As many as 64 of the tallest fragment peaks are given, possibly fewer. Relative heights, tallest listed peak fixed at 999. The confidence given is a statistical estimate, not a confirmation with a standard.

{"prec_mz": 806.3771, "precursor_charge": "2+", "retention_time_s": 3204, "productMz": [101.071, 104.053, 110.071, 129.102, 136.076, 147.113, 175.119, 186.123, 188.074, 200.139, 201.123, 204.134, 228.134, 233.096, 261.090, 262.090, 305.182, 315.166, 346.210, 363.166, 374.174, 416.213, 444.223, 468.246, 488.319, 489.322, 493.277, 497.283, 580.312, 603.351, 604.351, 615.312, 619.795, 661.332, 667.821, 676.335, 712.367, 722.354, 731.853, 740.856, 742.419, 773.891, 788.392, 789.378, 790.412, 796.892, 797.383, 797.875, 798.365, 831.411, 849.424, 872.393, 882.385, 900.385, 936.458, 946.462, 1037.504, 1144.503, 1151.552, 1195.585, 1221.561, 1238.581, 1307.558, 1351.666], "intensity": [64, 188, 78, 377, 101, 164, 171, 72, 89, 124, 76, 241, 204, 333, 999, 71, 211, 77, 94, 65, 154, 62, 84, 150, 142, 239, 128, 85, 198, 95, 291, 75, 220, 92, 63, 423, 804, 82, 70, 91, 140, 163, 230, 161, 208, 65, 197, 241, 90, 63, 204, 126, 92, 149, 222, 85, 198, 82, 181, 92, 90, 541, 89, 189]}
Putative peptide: MEISNTSHPFYTGK
Confidence in the match: 99%
Calculated mass: 1610.7399 Da
Taxon: Bacteroides intestinalis
Measured neutral mass: 1610.740 Da
Residues the ladder does not order: none
Marked peaks: immonium M 104.053, immonium H 110.071, y1-H2O+ 129.102, immonium Y 136.076, y1+ 147.113, y2-H2O+ 186.123, int IS 201.123, y2+ 204.134, a2+ 233.096, b2+ 261.090, y3+ 305.182, int ISN 315.166, b3+ 374.174, y7-H2O++ 416.213, y4+ 468.246, y5+ 615.312, y11++ 619.795, y12-NH3++ 667.821, y12++ 676.335, y6+ 712.367, y13-H2O++ 731.853, y13++ 740.856, y7-H2O+ 831.411, y7+ 849.424, a8+ 872.393, b8-H2O+ 882.385, b8+ 900.385, y8+ 936.458, y9+ 1037.504, b10+ 1144.503, y10+ 1151.552, y11-NH3+ 1221.561, y11+ 1238.581, y12+ 1351.666

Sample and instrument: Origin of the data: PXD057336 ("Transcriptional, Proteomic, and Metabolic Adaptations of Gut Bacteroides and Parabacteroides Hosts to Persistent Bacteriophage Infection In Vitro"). Digestion enzyme: trypsin. Setup: Orbitrap Exploris 480, HCD.